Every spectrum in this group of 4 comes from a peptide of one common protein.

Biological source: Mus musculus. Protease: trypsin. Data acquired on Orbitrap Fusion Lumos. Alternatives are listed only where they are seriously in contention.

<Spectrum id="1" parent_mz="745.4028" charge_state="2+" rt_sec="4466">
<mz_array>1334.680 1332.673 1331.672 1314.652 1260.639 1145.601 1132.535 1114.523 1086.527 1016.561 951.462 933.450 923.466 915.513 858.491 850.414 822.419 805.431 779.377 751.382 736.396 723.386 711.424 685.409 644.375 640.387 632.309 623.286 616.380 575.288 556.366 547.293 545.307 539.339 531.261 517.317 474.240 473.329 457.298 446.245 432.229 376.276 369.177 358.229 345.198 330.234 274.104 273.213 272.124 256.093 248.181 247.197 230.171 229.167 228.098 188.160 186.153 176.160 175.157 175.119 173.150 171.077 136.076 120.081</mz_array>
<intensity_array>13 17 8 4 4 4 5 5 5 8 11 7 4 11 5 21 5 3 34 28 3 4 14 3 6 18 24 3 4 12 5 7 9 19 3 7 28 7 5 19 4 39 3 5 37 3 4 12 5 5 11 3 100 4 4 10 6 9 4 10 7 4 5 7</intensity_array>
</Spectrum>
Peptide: [+229.1629]-DETGFATYK[+229.1629]
Confidence: 99%
Competing matches: none found
Peak assignments: 230.171 whole tag; 376.276 y1; 345.198 b1; 779.377 b5; 751.382 a5; 474.240 b2; 632.309 b4; 850.414 b6; 446.245 a2; 539.339 y2; 640.387 y3; 711.424 y4; 575.288 b3; 915.513 y6; 951.462 b7; 1016.561 y7; 547.293 a3; 933.450 b7-H2O; 120.081 imm. F; 822.419 a6; 136.076 imm. Y; 858.491 y5; 1114.523 b8; 1086.527 a8; 1145.601 y8; 923.466 a7; 736.396 precursor-H2O^2

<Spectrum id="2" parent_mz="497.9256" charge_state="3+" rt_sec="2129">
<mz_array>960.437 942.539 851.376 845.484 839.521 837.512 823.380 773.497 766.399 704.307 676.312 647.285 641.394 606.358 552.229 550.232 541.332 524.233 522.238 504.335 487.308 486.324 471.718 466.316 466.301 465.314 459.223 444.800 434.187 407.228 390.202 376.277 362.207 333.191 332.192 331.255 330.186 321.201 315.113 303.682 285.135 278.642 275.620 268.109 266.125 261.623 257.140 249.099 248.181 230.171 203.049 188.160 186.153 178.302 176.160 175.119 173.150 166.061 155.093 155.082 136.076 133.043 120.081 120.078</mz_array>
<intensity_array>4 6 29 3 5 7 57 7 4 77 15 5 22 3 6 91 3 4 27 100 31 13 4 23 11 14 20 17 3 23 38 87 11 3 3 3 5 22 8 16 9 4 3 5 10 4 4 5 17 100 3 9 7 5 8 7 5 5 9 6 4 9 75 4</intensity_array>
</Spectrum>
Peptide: [+229.1629]-C[+57.0215]C[+57.0215]PGFHQK[+229.1629]
Confidence: 99%
Competing matches: none found
Peak assignments: 504.335 y2; 230.171 whole tag; 550.232 b2; 376.277 y1; 704.307 b4; 120.081 imm. F; 823.380 a5; 390.202 b1; 487.308 y2-NH3; 851.376 b5; 522.238 a2; 641.394 y3; 321.201 y3^2; 676.312 a4; 486.324 y2-H2O; 362.207 a1; 266.125 int HQ; 133.043 imm. C(cam); 285.135 int FH; 315.113 int C[+57.0215]PG; 942.539 y6; 155.082 int PG; 647.285 b3; 257.140 int FH-CO; 845.484 y5

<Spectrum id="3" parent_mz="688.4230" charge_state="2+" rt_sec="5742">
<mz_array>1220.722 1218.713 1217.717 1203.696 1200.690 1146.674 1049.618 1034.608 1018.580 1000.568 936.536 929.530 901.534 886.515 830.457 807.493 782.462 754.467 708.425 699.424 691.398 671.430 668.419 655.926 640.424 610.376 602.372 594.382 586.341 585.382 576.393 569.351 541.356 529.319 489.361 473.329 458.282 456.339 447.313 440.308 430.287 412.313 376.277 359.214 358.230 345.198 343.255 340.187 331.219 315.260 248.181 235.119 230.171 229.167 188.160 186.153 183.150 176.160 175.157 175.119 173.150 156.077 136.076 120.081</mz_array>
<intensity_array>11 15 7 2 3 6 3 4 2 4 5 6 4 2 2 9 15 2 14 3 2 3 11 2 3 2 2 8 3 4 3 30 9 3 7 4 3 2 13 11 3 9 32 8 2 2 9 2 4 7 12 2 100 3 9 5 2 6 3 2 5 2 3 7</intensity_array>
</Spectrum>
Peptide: [+229.1629]-PLEVNFAK[+229.1629]
Confidence: 99%
Competing matches: none found
Peak assignments: 230.171 whole tag; 376.277 y1; 569.351 b3; 782.462 b5; 708.425 y4; 447.313 y2; 440.308 b2; 668.419 b4; 412.313 a2; 807.493 y5; 541.356 a3; 594.382 y3; 120.081 imm. F; 929.530 b6; 936.536 y6; 901.534 a6; 1000.568 b7; 640.424 a4; 430.287 y2-NH3; 1049.618 y7; 691.398 y4-NH3; 754.467 a5

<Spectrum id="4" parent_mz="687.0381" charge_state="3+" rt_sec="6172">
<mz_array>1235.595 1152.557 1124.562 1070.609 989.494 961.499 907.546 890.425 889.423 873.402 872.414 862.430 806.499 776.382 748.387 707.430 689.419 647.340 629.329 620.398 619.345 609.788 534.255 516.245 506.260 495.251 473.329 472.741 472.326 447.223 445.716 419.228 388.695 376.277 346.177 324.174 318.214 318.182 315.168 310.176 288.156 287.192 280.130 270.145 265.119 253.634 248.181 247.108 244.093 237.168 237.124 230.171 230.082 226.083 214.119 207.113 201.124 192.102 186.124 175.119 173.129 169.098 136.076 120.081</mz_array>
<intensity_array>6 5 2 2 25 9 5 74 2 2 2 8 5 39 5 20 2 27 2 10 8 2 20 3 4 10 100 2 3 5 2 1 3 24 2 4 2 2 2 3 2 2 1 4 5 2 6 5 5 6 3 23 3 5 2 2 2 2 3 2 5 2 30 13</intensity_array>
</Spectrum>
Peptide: [+229.1629]-GC[+57.0215]SLENVYTVSFPK[+229.1629]
Confidence: 99%
Competing matches: none found
Peak assignments: 473.329 y2; 890.425 b6; 776.382 b5; 136.076 imm. Y; 647.340 b4; 989.494 b7; 376.277 y1; 230.171 whole tag; 534.255 b3; 707.430 y4; 120.081 imm. F; 620.398 y3; 961.499 a7; 862.430 a6; 619.345 a4; 237.168 y2^2; 1235.595 b9-H2O; 806.499 y5; 226.083 int EN-H2O; 173.129 int SL-CO; 907.546 y6; 244.093 int EN; 447.223 b2; 247.108 int YT-H2O; 265.119 int YT; 748.387 a5; 1152.557 b8; 270.145 int TVS-H2O; 506.260 a3; 516.245 b3-H2O; 186.124 int NV-CO; 237.124 int YT-CO; 201.124 int SL; 872.414 b6-H2O; 287.192 b1; 629.329 b4-H2O; 214.119 int NV; 873.402 b6-NH3; 1070.609 y7; 1124.562 a8; 288.156 int TVS; 689.419 y4-H2O; 419.228 a2

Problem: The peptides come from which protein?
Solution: Laminin subunit alpha-2 (Lama2, Q60675).